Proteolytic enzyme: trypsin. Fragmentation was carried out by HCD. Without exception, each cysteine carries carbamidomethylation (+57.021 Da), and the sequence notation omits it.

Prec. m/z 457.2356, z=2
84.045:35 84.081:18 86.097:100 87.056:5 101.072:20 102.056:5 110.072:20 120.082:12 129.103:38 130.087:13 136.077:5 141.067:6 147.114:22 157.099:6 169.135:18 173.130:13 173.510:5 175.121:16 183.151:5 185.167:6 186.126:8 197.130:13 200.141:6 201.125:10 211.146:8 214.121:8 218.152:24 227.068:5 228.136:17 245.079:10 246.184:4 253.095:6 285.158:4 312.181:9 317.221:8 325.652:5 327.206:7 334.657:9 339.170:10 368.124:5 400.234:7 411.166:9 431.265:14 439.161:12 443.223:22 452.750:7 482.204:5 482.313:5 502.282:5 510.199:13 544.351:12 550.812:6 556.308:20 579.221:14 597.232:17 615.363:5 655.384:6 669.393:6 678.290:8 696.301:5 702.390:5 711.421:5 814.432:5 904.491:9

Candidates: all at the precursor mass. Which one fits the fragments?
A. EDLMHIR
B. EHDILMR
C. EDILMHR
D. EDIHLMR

Answer: C (EDILMHR).

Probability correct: 99%
Fragment ions:
175.121 y1
312.181 y2
443.223 y3
556.308 y4
669.393 y5
245.079 b2
227.068 b2-H2O
102.056 a1
84.045 E-H2O immonium
86.097 L/I immonium
110.072 H immonium